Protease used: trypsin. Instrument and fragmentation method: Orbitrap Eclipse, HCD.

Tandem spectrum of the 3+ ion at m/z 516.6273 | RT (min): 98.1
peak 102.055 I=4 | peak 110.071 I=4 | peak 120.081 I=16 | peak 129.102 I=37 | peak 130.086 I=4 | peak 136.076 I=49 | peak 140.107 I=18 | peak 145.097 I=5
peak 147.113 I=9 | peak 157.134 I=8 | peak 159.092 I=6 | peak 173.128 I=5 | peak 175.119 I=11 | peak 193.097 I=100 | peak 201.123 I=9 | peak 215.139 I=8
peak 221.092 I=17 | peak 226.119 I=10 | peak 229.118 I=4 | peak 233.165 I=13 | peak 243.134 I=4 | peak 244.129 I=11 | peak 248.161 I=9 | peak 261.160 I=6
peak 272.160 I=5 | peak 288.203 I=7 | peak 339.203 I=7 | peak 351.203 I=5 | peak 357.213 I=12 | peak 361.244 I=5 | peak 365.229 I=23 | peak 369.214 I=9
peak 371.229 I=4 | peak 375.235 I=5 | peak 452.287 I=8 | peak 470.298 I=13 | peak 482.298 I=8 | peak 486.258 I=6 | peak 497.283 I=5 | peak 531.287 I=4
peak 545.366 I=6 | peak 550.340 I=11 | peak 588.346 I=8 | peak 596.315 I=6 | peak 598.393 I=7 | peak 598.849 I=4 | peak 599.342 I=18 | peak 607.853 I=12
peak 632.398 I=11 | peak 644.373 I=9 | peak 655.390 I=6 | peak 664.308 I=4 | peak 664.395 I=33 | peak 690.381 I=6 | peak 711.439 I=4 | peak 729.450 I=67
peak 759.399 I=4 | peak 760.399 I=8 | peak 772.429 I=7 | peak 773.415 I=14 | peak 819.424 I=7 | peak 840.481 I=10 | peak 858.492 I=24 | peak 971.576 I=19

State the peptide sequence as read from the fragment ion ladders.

Taking the precursor at m/z 516.6273 with its charge of 3+, we get a neutral mass of 1546.860 Da.

y series read C-terminus first; origin at water plus a proton (19.018):
y1 147.113: +128.095 = K
y2 248.161: +101.048 = T
y3 361.244: +113.083 = L/I
y ion 545.366: +184.122 = a gap consistent with A + L/I
y ion 632.398: +87.032 = S
y ion 729.450: +97.052 = P
y ion 858.492: +129.042 = E
y ion 971.576: +113.084 = L/I
Final y -> MH+: 576.29 = an unassigned stretch

With a proton (1.007) as the starting point, the b ladder from the N-terminus reads:
b2 221.092: +220.085 = a gap consistent with G + Y
b ion 690.381: +469.289 = an unassigned stretch
b ion 819.424: +129.043 = E

Between the cleavages of b 221.092 and y 971.576, by the precursor mass: 356.21 = an unassigned stretch

These steps get as far as [220.085 Da][356.21 Da]LEPS[184.122 Da]LTK, leaving the gaps open. Mass does not tell L from I, so L stands for either.

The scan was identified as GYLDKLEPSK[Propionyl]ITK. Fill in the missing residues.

220.085 = GY (calculated 220.085)
356.21 = LDK (calculated 356.206)
184.122 = K[Propionyl] (calculated 184.121)
The peptide's calculated mass is 1546.861 Da.

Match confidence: 90%
Ion assignments: 193.097 (a2+), 729.450 (y6+), 136.076 (immonium Y), 129.102 (y1-H2O+), 664.395 (y11++), 858.492 (y7+), 365.229 (y6++), 971.576 (y8+), 599.342 (y10-NH3++), 221.092 (b2+), 470.298 (int. LDKL), 607.853 (y10++), 357.213 (int. LDK), 550.340 (y9++), 632.398 (y5+), 244.129 (int. DK), 840.481 (y7-H2O+), 201.123 (int. LD-CO), 147.113 (y1+), 248.161 (y2+), 369.214 (int. PSK[Propionyl]), 482.298 (int. PSK[Propionyl]I), 215.139 (int. IT), 819.424 (b7+), 690.381 (b6+), 486.258 (int. DKLE), 655.390 (y11-H2O++), 545.366 (y4+), 351.203 (int. PSK[Propionyl]-H2O), 361.244 (y3+), 272.160 (int. SK[Propionyl]), 229.118 (int. LD), 598.849 (y10-H2O++), 711.439 (y6-H2O+), 102.055 (immonium E), 371.229 (int. KLE), 130.086 (y1-NH3+), 243.134 (int. LE)